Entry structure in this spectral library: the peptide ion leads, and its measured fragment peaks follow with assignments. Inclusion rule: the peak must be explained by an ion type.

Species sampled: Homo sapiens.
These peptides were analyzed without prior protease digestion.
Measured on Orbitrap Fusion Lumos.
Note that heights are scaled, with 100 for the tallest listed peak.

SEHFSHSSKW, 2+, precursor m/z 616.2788
110.07	3	imm H
159.09	3	imm W
189.09	2	a(2)
205.10	3	y(1)
217.08	2	b(2)
333.19	2	y(2)
336.13	2	b(3)-H2O
354.14	7	b(3)
420.22	1	y(3)
441.18	2	b(8)-H2O++
501.21	4	b(4)
507.25	3	y(4)
588.24	2	b(5)
644.31	3	y(5)
707.29	2	b(6)-H2O
725.30	2	b(6)
731.35	6	y(6)
812.33	3	b(7)
878.41	9	y(7)
881.35	4	b(8)-H2O
899.36	4	b(8)
997.46	2	y(8)-H2O
1009.45	6	b(9)-H2O
1015.47	28	y(8)
1027.45	31	b(9)
1231.54	100	prec
Conf.: 0.99

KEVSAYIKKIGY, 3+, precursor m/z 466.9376
136.08	41	imm Y
182.08	10	y(1)
201.12	12	int. EV-CO
229.12	4	int. EV
239.10	8	y(2)
240.13	7	b(2)-H2O
241.12	6	b(2)-NH3
242.19	4	int. IK
257.20	5	int. KK
258.14	3	b(2)
322.14	3	int. SAY
340.19	4	b(3)-NH3
370.28	7	int. IKK
421.21	3	int. VSAY
427.30	3	int. KKIG
480.28	19	y(4)
483.36	4	int. IKKI
498.25	8	b(5)-NH3
515.28	15	b(5)
591.35	4	y(5)-NH3
608.38	51	y(5)
650.35	3	a(6)
661.32	10	b(6)-NH3
678.34	20	b(6)
721.46	35	y(6)
791.43	3	b(7)
884.52	27	y(7)
919.52	4	b(8)
955.56	15	y(8)
1042.59	54	y(9)
1047.62	5	b(9)
1141.66	51	y(10)
1160.70	6	b(10)
1200.70	3	b(11)-NH3
1252.69	30	y(11)-H2O
1270.70	75	y(11)
1398.79	100	prec
Conf.: 0.99

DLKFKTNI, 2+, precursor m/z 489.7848
120.08	5	imm F
132.10	3	y(1)
201.12	31	a(2)
216.10	2	int. TN
229.12	6	b(2)
242.19	3	int. LK
246.14	3	y(2)
276.17	5	int. KF
330.17	1	y(3)-NH3
347.19	3	y(3)
366.72	1	y(6)-H2O++
377.22	1	int. FKT
423.26	1	y(7)-H2O++
423.76	1	y(7)-NH3++
424.23	3	b(7)++
475.29	6	y(4)
480.78	4	prec-H2O++
486.27	1	b(4)-H2O
504.28	5	b(4)
604.35	2	y(5)-H2O
605.33	3	y(5)-NH3
622.35	36	y(5)
632.38	2	b(5)
705.43	3	a(6)
715.41	6	b(6)-H2O
732.44	3	y(6)-H2O
733.42	23	b(6)
750.45	68	y(6)
830.44	10	b(7)-NH3
847.47	2	b(7)
863.53	33	y(7)
978.56	100	prec
Conf.: 0.99

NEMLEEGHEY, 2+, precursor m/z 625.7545
104.05	7	imm M
110.07	5	imm H
182.08	3	y(1)
195.09	4	int. GH
215.14	5	int. LE-CO
216.10	41	a(2)
226.08	18	b(2)-H2O
243.13	3	int. LE
244.09	71	b(2)
267.11	6	int. HE
293.11	7	y(2)-H2O
324.13	6	int. EGH
347.14	5	a(3)
358.11	7	b(3)-NH3
375.13	41	b(3)
448.18	9	y(3)
453.17	10	int. EEGH
505.20	17	y(4)
616.23	4	y(5)-H2O
634.24	27	y(5)
745.28	26	y(6)-H2O
763.29	51	y(6)
858.36	4	y(7)-H2O
876.37	77	y(7)
989.40	7	y(8)-H2O
1007.41	100	y(8)
Conf.: 0.99

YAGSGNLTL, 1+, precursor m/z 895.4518
136.08	72	imm Y
207.11	43	a(2)
215.14	38	y(2)-H2O
233.15	40	y(2)
235.11	77	b(2)
259.10	63	int. SGN
285.15	60	int. GNL
292.13	47	b(3)
316.12	83	int. GSGN
329.18	18	int. NLT
361.15	47	b(4)-H2O
372.19	25	int. SGNL
379.16	19	b(4)
532.21	28	b(6)-H2O
533.20	97	b(6)-NH3
550.22	100	b(6)
635.31	57	a(7)
645.30	21	b(7)-H2O
646.28	68	b(7)-NH3
663.31	62	b(7)
747.33	18	b(8)-NH3
Conf.: 0.99

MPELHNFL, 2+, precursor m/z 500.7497
104.05	18	imm M
110.07	3	imm H
120.08	10	imm F
132.10	4	y(1)
201.11	3	a(2)
229.10	2	b(2)
234.12	4	int. NF-CO
252.11	2	int. HN
262.12	3	int. NF
279.17	4	y(2)
358.14	3	b(3)
426.22	4	y(7)-H2O++
426.71	5	y(7)-NH3++
435.20	3	b(7)++
477.25	7	int. PELH
530.27	6	y(4)
591.29	32	int. PELHN
608.28	3	b(5)
643.36	4	y(5)
722.33	23	b(6)
738.36	11	int. PELHNF
772.40	6	y(6)
851.44	3	y(7)-H2O
852.42	3	y(7)-NH3
869.45	100	y(7)
Conf.: 0.99